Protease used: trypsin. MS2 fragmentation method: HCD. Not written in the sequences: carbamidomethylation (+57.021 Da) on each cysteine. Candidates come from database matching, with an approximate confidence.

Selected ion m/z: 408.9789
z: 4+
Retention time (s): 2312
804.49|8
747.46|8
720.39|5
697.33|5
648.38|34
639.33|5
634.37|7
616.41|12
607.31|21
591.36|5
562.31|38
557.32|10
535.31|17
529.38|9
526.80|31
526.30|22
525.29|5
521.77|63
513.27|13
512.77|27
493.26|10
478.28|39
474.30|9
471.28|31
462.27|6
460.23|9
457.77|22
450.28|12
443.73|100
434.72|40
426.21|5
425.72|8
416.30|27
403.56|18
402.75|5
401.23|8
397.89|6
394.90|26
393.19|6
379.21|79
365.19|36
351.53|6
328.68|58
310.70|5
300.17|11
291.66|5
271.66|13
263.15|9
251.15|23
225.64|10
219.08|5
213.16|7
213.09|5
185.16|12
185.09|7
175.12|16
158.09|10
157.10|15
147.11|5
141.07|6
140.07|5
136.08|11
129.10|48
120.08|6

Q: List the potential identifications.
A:
1) LHNILGVETGGPGGRR: near certain, 99%

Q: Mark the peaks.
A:
y1: 175.12
y5^2: 271.66
y6^2: 300.17
y7^2: 328.68
y8^2: 379.21
y9^2: 443.73
y10^2: 493.26
y11^2: 521.77
b2: 251.15
b3: 365.19
b4: 478.28
b5: 591.36
b6: 648.38
b7: 747.46
y1-NH3: 158.09
y5-NH3: 525.29
y5-NH3^2: 263.15
y6-NH3^2: 291.66
y7-NH3: 639.33
y9-H2O^2: 434.72
y11-H2O^2: 512.77
a4: 450.28
internal-GV-CO: 129.10
internal-GV: 157.10

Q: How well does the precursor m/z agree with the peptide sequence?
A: That is an error of +0.6 ppm, since the calculated m/z is 408.9787.